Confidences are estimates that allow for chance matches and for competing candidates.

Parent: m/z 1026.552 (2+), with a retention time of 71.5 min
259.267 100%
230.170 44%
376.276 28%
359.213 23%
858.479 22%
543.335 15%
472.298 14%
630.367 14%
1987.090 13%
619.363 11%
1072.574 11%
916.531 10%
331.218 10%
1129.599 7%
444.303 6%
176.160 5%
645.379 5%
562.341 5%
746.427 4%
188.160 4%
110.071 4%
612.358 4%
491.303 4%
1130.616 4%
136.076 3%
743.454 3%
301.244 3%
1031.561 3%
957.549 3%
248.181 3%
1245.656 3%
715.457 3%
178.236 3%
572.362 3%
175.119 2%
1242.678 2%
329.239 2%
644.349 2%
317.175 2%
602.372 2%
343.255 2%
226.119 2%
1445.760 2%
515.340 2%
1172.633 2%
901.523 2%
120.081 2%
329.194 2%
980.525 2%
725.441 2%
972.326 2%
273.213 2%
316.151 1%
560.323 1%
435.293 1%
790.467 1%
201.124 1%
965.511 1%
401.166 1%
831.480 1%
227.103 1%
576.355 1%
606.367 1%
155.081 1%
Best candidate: (tmt)-EIASIDVDGLTM(ox)ADK(tmt) 99%
Modifications: a TMT 6/10/11-plex tag on the N-terminus, oxidation on M12 and a TMT 6/10/11-plex tag on K15
Molecular formula: C82[13C]8H152N18[15N]2O31S
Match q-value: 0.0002
Organism: Bacillus subtilis
Neutral mass: 2051.089 Da
Order not shown by the fragments: T11-M12
Fragment annotation:
259.267 100% ?
230.170 44% whole tag
376.276 28% y1+
359.213 23% b1+
858.479 22% b6+
543.335 15% b3+
472.298 14% b2+
630.367 14% b4+
1987.090 13% ?
619.363 11% ?
1072.574 11% b8+
916.531 10% y7-CH4SO+
331.218 10% a1+
1129.599 7% b9+
444.303 6% a2+
176.160 5% ?
645.379 5% y4-CH4SO+
562.341 5% y3+
746.427 4% y5-CH4SO+
188.160 4% ?
110.071 4% ?
612.358 4% b4-H2O+
491.303 4% y2+
1130.616 4% ?
136.076 3% ?
743.454 3% b5+
301.244 3% ?
1031.561 3% y8-CH4SO+
957.549 3% b7+
248.181 3% ?
1245.656 3% y10-CH4SO+
715.457 3% a5+
178.236 3% ?
572.362 3% ?
175.119 2% ?
1242.678 2% b10+
329.239 2% ?
644.349 2% ?
317.175 2% ?
602.372 2% a4+
343.255 2% ?
226.119 2% ?
1445.760 2% ?
515.340 2% a3+
1172.633 2% ?
901.523 2% ?
120.081 2% ?
329.194 2% ?
980.525 2% y7+
725.441 2% b5-H2O+
972.326 2% ?
273.213 2% ?
316.151 1% internal SID
560.323 1% ?
435.293 1% ?
790.467 1% ?
201.124 1% ?
965.511 1% ?
401.166 1% ?
831.480 1% ?
227.103 1% ?
576.355 1% ?
606.367 1% ?
155.081 1% ?

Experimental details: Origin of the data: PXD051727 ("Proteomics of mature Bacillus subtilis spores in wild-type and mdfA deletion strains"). The sample under study is from Bacillus subtilis PY79. Sample details: strain: PY79; material: mature spores; extract: high pH reversed-phase peptide fraction; fraction: 1. The proteins were cleaved with trypsin. Acquisition instrument: Orbitrap Fusion.